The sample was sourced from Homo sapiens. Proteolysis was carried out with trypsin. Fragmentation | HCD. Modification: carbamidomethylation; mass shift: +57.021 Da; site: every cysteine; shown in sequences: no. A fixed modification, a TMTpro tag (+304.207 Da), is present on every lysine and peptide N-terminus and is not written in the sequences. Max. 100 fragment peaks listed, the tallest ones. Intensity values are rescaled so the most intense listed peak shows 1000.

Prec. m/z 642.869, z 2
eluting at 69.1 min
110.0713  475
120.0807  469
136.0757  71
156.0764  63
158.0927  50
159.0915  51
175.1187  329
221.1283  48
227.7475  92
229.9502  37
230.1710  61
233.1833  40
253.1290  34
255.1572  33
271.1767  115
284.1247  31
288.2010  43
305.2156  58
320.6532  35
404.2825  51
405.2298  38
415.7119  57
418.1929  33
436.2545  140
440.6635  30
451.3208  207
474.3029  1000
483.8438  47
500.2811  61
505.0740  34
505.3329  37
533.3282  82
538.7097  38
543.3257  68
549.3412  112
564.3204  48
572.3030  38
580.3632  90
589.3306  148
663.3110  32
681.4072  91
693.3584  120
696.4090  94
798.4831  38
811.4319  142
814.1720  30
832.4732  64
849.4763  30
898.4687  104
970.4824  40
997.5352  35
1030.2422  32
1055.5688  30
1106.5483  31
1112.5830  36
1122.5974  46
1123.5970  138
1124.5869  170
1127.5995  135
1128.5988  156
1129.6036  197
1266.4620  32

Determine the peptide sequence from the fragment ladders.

Converting the precursor at m/z 642.869 (2+) to neutral mass gives 1283.723 Da.

Series: y; read from: C-terminus; start: water plus a proton (19.018):
y1 175.1187: +156.1009 = R
y2 288.2010: +113.0823 = L/I
y4 474.3029: +186.1019 = a gap that fits S + V (order open)
y5 589.3306: +115.0277 = maybe D
y7 849.4763: +260.1457 = a gap that fits F + L/I (order open)
From the last y ion up to MH+: 435.25 = M with the terminal +304.21

b ions in order from the N-terminus, measured from a proton (1.007):
b1 436.2545: +435.2472 = M with the terminal +304.21
b2 549.3412: +113.0867 = L/I
b3 696.4090: +147.0678 = F
b4 811.4319: +115.0229 = maybe D
b5 898.4687: +87.0368 = S
b6 997.5352: +99.0665 = V
Difference between MH+ less water and the last b ion: 269.18 = a gap that fits L/I + R (order open)

Result: MLF{115.0229}SVLR, incomplete where a mass is shown. Any L could be I.

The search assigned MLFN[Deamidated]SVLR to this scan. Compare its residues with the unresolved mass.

N[Deamidated] accounts for the 115.0229 gap (calc. 115.027).
The peptide's calculated mass is 1283.723 Da.

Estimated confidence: 99%
Marked peaks: y(1)+ = 175.1187, y(2)+ = 288.2010, y(4)+ = 474.3029, y(5)+ = 589.3306, y(7)+ = 849.4763, b(1)+ = 436.2545, b(2)+ = 549.3412, b(3)+ = 696.4090, b(4)+ = 811.4319, b(5)+ = 898.4687, b(6)+ = 997.5352, y(1)-NH3+ = 158.0927, y(2)-NH3+ = 271.1767, y(5)-NH3+ = 572.3030, F immonium = 120.0807, cleaved tag = 305.2156